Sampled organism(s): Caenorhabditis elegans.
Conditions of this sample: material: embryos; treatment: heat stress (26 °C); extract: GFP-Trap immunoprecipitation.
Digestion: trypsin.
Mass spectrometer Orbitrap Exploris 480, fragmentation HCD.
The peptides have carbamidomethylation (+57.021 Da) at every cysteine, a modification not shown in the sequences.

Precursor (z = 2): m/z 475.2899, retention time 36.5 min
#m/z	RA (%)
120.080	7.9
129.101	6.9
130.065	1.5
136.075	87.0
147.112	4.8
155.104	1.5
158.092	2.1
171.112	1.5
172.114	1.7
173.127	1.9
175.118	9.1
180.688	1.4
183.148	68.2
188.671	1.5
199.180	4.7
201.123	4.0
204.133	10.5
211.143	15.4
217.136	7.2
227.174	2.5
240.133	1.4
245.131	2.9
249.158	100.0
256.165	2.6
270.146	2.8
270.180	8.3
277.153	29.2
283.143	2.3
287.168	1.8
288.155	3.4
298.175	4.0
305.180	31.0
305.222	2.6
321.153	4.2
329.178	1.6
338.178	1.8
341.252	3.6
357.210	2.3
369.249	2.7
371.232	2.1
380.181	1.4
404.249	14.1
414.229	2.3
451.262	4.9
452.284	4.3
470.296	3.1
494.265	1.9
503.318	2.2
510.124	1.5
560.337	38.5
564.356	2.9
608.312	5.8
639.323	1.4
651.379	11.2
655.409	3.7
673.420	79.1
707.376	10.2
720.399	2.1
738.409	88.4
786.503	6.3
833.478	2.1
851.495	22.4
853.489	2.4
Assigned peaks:
| m/z | ion |
|---|---|
| 129.101 | y1-H2O |
| 136.075 | imm Y |
| 147.112 | y1 |
| 171.112 | IG internal |
| 173.127 | VT-CO internal |
| 199.180 | II-CO internal |
| 201.123 | VT internal |
| 204.133 | y2 |
| 227.174 | II internal |
| 249.158 | a2 |
| 256.165 | GVV internal |
| 270.180 | IGV internal |
| 277.153 | b2 |
| 287.168 | y3-H2O |
| 288.155 | y3-NH3 |
| 305.180 | y3 |
| 357.210 | GVVT internal |
| 369.249 | IGVV internal |
| 404.249 | y4 |
| 503.318 | y5 |
| 560.337 | y6 |
| 655.409 | y7-H2O |
| 673.420 | y7 |
| 786.503 | y8 |
Assignment: YIIGVVTGK
How sure: high
Molecular formula: C45H76N10O12; Precursor error: +0.9 ppm; Intensity explained: 59%; Bond coverage: 8 of 8; Source protein: Uncharacterized protein (B0001.2, Q17411); Location: 176-184; Order not fixed by the main ion series: none